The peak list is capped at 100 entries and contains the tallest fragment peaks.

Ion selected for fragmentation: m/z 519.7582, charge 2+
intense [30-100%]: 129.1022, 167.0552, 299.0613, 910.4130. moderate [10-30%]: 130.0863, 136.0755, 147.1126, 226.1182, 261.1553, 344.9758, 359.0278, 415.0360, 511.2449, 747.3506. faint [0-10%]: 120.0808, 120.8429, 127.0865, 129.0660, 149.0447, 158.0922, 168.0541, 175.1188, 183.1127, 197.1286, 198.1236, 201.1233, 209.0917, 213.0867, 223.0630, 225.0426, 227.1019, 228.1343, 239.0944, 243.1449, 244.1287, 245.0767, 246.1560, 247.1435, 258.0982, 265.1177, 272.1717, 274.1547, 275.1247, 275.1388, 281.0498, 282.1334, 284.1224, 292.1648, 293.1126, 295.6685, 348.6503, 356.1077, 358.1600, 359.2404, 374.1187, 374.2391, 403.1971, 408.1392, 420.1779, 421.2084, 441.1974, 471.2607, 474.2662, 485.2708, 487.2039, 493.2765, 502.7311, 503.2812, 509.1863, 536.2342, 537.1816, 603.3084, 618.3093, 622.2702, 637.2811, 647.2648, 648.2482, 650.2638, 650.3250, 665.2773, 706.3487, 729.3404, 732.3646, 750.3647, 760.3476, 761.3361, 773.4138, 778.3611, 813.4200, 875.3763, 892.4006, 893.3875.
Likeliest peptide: KYEDEINK
Estimated probability: 99%
Modified residues: none
Formula: C45H71N11O17
Monoisotopic mass: 1037.5029 Da
Error: -1.1 ppm
Explained intensity: 50%
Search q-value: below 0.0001
Precursor neutral mass: 1037.502 Da
Fragment ions:
  129.10 y1-H2O
  130.09 y1-NH3
  136.08 imm. Y
  147.11 y1
  243.14 y2-H2O
  244.13 y2-NH3
  261.16 y2
  274.15 b2-H2O
  275.14 b2-NH3
  292.16 b2
  356.11 EDE-H2O internal
  358.16 DEI internal
  374.12 EDE internal
  374.24 y3
  403.20 b3-H2O
  408.14 YED internal
  421.21 b3
  485.27 y4-H2O
  487.20 EDEI internal
  503.28 y4
  511.24 precursor-NH3++
  536.23 b4
  537.18 YEDE internal
  618.31 y5
  637.28 a5
  647.26 b5-H2O
  648.25 b5-NH3
  665.28 b5
  729.34 y6-H2O
  747.35 y6
  750.36 a6
  760.35 b6-H2O
  761.34 b6-NH3
  778.36 b6
  875.38 b7-NH3
  892.40 b7
  893.39 y7-NH3
  910.41 y7

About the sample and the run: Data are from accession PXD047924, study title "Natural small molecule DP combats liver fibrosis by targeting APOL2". Taxon: Homo sapiens. Recorded for this sample: strain: LX-2; material: hepatic stellate cell lysate (in vitro labeling); comparison: 10 µM DP-PT probe versus 10 µM DP-PT probe plus 50 µM DP. The proteins underwent trypsin digestion. The spectra come from Q Exactive, and fragmentation was by HCD.